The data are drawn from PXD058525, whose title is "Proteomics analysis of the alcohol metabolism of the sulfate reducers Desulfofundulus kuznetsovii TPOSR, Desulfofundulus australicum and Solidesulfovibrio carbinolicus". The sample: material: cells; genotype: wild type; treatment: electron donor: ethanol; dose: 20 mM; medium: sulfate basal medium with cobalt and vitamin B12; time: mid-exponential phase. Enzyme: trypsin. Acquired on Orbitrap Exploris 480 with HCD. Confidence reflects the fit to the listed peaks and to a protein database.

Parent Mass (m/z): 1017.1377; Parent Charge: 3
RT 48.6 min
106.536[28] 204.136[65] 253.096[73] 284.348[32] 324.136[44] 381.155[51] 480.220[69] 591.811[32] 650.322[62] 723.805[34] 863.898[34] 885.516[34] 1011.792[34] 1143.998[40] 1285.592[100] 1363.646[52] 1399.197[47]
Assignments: 204.136: y2 | 650.322: y6 | 1285.592: y22++ | 1363.646: y24++ | 253.096: b2 | 324.136: b3 | 381.155: b4 | 480.220: b5 | 1143.998: b20++
Peptide matches:
#1 DHAGVGDFYGMFEAQ[Deamidated]EIFDRIPYADGK	fair, 65%
#2 DHAGVGDFYGMFEAQEIFDRIPYADGK as its M+1 isotope	speculative, 10%
The extra dalton could be deamidation or an isotope peak.
Observed mass: 3048.391 Da